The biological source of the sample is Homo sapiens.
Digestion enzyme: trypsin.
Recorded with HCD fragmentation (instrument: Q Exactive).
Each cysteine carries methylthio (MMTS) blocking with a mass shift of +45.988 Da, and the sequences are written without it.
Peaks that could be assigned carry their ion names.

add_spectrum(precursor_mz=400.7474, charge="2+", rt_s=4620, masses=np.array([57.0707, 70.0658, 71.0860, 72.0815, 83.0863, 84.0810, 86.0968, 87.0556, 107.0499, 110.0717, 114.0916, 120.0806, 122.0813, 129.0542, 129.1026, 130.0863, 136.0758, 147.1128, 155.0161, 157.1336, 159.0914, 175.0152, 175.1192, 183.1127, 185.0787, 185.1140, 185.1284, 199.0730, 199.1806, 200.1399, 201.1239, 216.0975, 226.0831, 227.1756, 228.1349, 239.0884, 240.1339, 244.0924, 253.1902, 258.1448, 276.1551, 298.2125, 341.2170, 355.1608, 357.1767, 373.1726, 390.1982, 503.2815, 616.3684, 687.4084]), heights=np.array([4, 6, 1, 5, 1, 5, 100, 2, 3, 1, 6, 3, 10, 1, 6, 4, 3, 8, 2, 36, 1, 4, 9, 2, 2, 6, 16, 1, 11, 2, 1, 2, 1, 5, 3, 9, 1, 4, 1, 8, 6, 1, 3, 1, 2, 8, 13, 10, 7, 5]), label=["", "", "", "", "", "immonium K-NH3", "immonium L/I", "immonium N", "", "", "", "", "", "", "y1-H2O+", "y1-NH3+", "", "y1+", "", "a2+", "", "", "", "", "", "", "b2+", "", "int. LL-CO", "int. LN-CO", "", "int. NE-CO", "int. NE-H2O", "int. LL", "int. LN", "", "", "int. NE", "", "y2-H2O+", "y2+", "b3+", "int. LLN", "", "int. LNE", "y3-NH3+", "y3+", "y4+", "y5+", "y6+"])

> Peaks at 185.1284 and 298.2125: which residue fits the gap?
The separation is 113.0841, consistent with leucine or isoleucine (L/I) at residue mass 113.0841.

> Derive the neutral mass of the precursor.
From (m/z − 1.00728) × 2 we get 799.480 Da.

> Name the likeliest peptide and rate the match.
LALLNEK
Probability correct: 99%

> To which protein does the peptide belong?
Nuclear mitotic apparatus protein 1 (NUMA1, Q14980), residues 261 to 267.

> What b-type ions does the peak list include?
b2 and b3.

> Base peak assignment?
m/z 86.0968 is immonium L/I: the immonium ion of leucine or isoleucine.